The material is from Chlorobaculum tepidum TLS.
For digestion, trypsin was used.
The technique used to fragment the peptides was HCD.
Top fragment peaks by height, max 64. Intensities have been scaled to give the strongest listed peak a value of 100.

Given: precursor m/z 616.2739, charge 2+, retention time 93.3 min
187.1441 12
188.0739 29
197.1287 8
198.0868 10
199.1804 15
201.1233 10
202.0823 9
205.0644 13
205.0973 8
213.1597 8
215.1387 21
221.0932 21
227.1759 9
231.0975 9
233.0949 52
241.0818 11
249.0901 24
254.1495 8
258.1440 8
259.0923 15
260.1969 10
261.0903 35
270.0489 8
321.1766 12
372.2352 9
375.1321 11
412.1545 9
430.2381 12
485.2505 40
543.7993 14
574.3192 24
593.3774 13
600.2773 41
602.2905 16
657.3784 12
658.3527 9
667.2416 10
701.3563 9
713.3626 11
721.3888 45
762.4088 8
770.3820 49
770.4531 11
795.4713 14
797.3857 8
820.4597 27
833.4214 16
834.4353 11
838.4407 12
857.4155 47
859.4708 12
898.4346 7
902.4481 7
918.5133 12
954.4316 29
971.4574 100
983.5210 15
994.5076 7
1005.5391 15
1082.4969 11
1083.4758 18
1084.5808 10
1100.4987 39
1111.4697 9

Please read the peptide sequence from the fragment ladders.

Converting the precursor at m/z 616.2739 (2+) to neutral mass gives 1230.533 Da.

From a start of water plus a proton (19.018), the y ions read from the C-terminal end:
y? 485.2505: +466.2327 = an unread stretch
y? 600.2773: +115.0268 = D
y? 713.3626: +113.0853 = L/I
y? 770.3820: +57.0194 = G
y? 857.4155: +87.0335 = S
y? 971.4574: +114.0419 = N
y? 1100.4987: +129.0413 = E
Beyond the last y ion, up to the whole peptide (MH+): 131.04 = M

Reading the b ions from the N-terminus, with a proton (1.007) as the start:
b2 261.0903: +260.0830 = a gap that may be E + M (this step gives no order)
b3 375.1321: +114.0418 = N

So far the sequence reads MENSGLD<466.2327>, with masses in place of the unread parts. I and L are not distinguished.

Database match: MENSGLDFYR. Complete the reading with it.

466.2327 Da is FYR, whose residues add up to 466.233.
The whole peptide comes to 1230.534 Da, against 1230.533 measured.

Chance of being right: 0.99
Peak labels: y8 = 971.4574 | a2 = 233.0949 | y6 = 770.3820 | y7 = 857.4155 | y4 = 600.2773 | y3 = 485.2505 | y9 = 1100.4987 | b2 = 261.0903 | y8-NH3 = 954.4316 | y9-NH3 = 1083.4758 | y9-H2O = 1082.4969 | y5 = 713.3626 | b3 = 375.1321 | internal-NS = 202.0823 | internal-SGL = 258.1440